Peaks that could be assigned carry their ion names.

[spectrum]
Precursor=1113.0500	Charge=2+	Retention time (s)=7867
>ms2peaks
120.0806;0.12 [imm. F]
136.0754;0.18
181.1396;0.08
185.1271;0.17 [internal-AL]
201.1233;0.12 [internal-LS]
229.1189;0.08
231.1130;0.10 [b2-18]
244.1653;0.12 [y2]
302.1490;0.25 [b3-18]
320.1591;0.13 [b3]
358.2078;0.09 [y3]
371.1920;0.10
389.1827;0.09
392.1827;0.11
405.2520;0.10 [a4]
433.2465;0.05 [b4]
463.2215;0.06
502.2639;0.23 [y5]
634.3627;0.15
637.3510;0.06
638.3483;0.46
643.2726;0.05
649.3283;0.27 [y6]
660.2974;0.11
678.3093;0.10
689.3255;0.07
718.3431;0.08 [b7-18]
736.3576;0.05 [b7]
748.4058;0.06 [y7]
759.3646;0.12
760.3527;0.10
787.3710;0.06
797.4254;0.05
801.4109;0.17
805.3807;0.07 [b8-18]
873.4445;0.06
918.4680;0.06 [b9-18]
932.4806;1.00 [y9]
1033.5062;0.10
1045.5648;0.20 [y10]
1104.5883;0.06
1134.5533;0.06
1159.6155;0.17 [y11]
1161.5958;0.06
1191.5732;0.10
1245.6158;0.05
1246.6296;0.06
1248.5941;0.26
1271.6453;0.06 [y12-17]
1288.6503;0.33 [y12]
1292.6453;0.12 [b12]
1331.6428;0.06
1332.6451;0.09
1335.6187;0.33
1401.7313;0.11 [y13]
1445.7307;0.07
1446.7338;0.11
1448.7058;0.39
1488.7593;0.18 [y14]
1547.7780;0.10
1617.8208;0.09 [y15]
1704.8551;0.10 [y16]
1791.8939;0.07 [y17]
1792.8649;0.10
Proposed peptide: FTALSSESIENLPSVFGSNPK at M+1
Est. probability: 90%
Close rivals: none close
PTMs: none
Theoretical neutral mass: 2223.1059 Da
Explained intensity: 51%
Taxon: Homo sapiens

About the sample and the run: Species of origin: Homo sapiens. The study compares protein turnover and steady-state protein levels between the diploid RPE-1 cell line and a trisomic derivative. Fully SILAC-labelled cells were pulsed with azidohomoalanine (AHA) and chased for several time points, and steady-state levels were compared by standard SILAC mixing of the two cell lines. Conditions of this sample: material: cells. Digest: trypsin. Note that fragmentation was by HCD.